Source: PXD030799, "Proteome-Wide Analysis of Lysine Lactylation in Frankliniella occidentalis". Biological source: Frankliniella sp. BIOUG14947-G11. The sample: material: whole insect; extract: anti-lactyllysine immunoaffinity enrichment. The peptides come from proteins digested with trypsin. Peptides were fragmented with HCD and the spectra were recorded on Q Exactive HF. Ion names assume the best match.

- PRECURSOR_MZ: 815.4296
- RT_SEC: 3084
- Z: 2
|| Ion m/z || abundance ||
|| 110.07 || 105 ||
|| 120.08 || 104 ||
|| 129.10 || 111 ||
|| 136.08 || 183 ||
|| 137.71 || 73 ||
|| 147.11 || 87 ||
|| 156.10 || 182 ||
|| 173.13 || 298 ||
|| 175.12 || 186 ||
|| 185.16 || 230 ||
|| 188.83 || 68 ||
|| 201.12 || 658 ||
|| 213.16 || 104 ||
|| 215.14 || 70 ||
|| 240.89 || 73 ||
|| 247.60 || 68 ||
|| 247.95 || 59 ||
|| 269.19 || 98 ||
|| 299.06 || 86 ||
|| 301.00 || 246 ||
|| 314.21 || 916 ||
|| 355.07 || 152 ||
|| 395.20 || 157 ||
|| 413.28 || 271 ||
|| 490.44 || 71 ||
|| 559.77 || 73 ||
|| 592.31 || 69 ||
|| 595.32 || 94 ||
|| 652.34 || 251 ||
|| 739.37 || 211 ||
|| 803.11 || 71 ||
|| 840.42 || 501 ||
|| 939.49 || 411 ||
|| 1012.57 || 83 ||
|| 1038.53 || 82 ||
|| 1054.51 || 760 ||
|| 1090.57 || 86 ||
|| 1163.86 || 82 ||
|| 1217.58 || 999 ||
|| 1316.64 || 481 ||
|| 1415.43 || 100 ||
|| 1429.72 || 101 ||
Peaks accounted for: y1 +R 175.12; y3 +GY 395.20; y4 +K[Lactyl] 595.32; y5 +G 652.34; y6 +S 739.37; y7 +T 840.42; y8 +V 939.49; y9 +D 1054.51; y10 +Y 1217.58; y11 +V 1316.64; y12 +I 1429.72; b2 +SI 201.12; b3 +I 314.21; b4 +V 413.28; a2 173.13; IV-CO internal 185.16; IV internal 213.16; immonium Y 136.08
Best candidate: SIIVYDVTSGK[Lactyl]GYR
Assignment confidence: 90%
Mods: lactylation on K11; Formula: C73H116N18O24; Calculated monoisotopic mass: 1628.8410 Da; Intensity explained: 75%; Backbone bonds with an ion: 11 of 13; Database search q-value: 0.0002; Observed mass: 1628.845 Da; Residues the ladder does not order: S1-I2, G12-Y13